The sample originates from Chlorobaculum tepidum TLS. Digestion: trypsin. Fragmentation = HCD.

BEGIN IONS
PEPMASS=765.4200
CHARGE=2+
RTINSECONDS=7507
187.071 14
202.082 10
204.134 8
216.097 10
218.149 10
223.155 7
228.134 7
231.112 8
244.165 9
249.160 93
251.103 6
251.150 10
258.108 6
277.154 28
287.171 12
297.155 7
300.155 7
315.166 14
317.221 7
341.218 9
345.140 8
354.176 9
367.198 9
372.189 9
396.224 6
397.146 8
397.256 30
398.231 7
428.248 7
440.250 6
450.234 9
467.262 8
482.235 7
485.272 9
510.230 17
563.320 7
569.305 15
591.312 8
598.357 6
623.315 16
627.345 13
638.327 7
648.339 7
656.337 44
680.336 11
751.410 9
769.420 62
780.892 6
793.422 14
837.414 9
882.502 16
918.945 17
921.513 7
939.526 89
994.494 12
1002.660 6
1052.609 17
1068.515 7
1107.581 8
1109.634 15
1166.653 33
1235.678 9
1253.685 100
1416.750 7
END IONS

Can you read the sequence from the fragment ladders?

For the precursor at m/z 765.4200 in charge state 2+, the neutral mass is 1528.825 Da.

y series (read from the C-terminus; start 19.018, water plus a proton):
y? 397.256: +378.238 = a gap, not read here
y? 569.305: +172.049 = a gap (could be D + G, in either order)
y? 656.337: +87.032 = S
y? 769.420: +113.083 = L/I
y? 882.502: +113.082 = L/I
y? 939.526: +57.024 = G
y? 1052.609: +113.083 = L/I
y? 1109.634: +57.025 = G
y? 1166.653: +57.019 = G
y? 1253.685: +87.032 = S
y? 1416.750: +163.065 = Y
Remainder from the last y ion to MH+: 113.08 = L/I

The b ions, taken from the N-terminus, build up from a proton (1.007):
b2 277.154: +276.147 = a gap (could be L/I + Y, in either order)
b? 591.312: +314.158 = a gap (could be K + W, in either order)
b? 648.339: +57.027 = G

The steps fix LYSGGLGLLS(172.049 Da)(378.238 Da), where a mass stands for residues that they leave open. Read L as L or I.

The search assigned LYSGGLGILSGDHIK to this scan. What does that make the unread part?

The gap of 172.049 is GD, calculated 172.048.
The gap of 378.238 is HIK, calculated 378.238.
Calculated mass 1528.825 Da; observed 1528.825 Da.

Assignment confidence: 99%
Fragment matches:
* 202.082 = internal SGG
* 223.155 = internal HI-CO
* 228.134 = internal GGL
* 249.160 = a2+
* 251.103 = internal YS
* 251.150 = internal HI
* 277.154 = b2+
* 315.166 = internal SGGL
* 341.218 = internal GLGI
* 397.146 = internal SGDH
* 397.256 = y3+
* 563.320 = a6+
* 569.305 = y5+
* 591.312 = b6+
* 627.345 = y13++
* 638.327 = y6-H2O+
* 648.339 = b7+
* 656.337 = y6+
* 751.410 = y7-H2O+
* 769.420 = y7+
* 882.502 = y8+
* 921.513 = y9-H2O+
* 939.526 = y9+
* 1052.609 = y10+
* 1109.634 = y11+
* 1166.653 = y12+
* 1235.678 = y13-H2O+
* 1253.685 = y13+
* 1416.750 = y14+